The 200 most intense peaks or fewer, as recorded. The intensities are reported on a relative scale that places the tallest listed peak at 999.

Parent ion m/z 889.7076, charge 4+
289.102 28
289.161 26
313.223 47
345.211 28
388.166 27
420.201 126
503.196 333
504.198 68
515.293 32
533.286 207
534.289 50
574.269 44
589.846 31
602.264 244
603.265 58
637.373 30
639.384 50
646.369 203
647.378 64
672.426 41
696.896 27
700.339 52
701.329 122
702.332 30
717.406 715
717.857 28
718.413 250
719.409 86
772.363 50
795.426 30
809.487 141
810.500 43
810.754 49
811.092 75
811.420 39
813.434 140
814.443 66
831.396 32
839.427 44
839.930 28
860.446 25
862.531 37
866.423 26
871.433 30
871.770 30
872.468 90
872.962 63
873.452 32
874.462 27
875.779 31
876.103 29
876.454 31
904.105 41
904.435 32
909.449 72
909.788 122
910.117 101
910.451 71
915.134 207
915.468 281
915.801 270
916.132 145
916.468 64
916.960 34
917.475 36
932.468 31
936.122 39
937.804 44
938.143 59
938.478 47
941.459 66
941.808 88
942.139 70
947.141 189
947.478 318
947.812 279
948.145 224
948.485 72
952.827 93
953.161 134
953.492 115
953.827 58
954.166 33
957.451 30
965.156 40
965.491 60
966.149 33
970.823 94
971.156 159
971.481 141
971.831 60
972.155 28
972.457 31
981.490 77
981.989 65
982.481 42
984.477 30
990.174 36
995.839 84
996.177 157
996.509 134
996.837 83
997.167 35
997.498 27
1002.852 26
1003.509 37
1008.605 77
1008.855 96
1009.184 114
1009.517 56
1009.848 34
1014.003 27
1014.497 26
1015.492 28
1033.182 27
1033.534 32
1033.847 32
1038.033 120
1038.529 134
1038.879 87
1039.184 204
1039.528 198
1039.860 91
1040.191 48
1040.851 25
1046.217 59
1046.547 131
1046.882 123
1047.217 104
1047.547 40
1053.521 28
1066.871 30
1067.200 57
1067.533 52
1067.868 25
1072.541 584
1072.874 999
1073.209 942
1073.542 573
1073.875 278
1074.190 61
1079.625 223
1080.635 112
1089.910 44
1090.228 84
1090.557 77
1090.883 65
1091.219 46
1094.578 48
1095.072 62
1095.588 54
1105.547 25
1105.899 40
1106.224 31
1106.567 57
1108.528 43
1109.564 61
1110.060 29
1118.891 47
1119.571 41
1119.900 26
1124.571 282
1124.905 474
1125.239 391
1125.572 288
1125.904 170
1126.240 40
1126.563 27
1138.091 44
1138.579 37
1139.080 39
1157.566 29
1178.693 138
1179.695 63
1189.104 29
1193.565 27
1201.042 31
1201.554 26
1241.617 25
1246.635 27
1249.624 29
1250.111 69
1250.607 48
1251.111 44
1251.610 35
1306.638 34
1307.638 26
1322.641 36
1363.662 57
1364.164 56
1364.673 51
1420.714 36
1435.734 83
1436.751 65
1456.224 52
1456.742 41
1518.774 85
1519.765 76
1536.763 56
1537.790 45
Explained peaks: {"289.161": "y_3 +GGR", "420.201": "y_4 +M", "533.286": "y_5 +L", "646.369": "y_6 +I", "717.406": "y_7 +A", "810.754": "y_21(3+)", "915.134": "y_24(3+) +PTD", "952.827": "y_25(3+) +L", "995.839": "y_26(3+) +Q[+0.9840]", "1072.541": "y_28(3+) +TQ[+0.9840]", "1105.547": "y_29(3+) +V", "1124.571": "y_30(3+) +G", "700.339": "b_7", "813.434": "b_8 +L", "831.396": "b_15(2+)", "941.459": "b_17(2+) +YG", "1249.624": "b_22(2+)", "1306.638": "b_23(2+) +N", "871.433": "b_23(3+)", "1363.662": "b_24(2+) +N", "909.449": "b_24(3+)", "947.141": "b_25(3+) +I", "970.823": "b_26(3+) +A", "1046.217": "b_28(3+) +IL", "795.426": "b_8-18", "772.363": "b_14-17(2+)", "534.289": "y_5 13C", "647.378": "y_6 13C", "718.413": "y_7 13C", "811.092": "y_21(3+) 13C", "811.420": "y_21(3+) 13C2", "814.443": "b_8 13C", "871.770": "b_23(3+) 13C", "909.788": "b_24(3+) 13C", "910.117": "b_24(3+) 13C2", "910.451": "b_24(3+) 13C3", "915.468": "y_24(3+) 13C", "915.801": "y_24(3+) 13C2", "916.132": "y_24(3+) 13C3", "947.478": "b_25(3+) 13C", "947.812": "b_25(3+) 13C2", "948.145": "b_25(3+) 13C3", "953.161": "y_25(3+) 13C", "953.492": "y_25(3+) 13C2", "953.827": "y_25(3+) 13C3", "971.156": "b_26(3+) 13C", "971.481": "b_26(3+) 13C2", "996.177": "y_26(3+) 13C", "996.509": "y_26(3+) 13C2", "996.837": "y_26(3+) 13C3", "1046.547": "b_28(3+) 13C", "1046.882": "b_28(3+) 13C2", "1047.217": "b_28(3+) 13C3", "1072.874": "y_28(3+) 13C", "1073.209": "y_28(3+) 13C2", "1073.542": "y_28(3+) 13C3", "1124.905": "y_30(3+) 13C", "1125.239": "y_30(3+) 13C2", "1125.572": "y_30(3+) 13C3", "1364.164": "b_24(2+) 13C", "1364.673": "b_24(2+) 13C2"}
ID: ALGVTQ[+0.9840]Q[+0.9840]LPTDDRYTYGKDFLLNNIAILMGGR, 90%
Mods: deamidation on Q6 and deamidation on Q7; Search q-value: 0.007; Precursor neutral mass: 3554.801 Da; Residues the ladder does not order: A1-L2, T5-Q6, P9-D11, D12-T15, Y16-G17, K18-L22, G30-R32

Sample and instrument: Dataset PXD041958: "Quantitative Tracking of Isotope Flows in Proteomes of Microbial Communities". Conditions of this sample: organism: acid mine drainage microbial community; material: biofilm; time: time point 0; setting: laboratory bioreactor, 40 °C, aerobic. Proteins were cut into peptides with trypsin. Instrument = LTQ Orbitrap Velos; fragmentation = CID.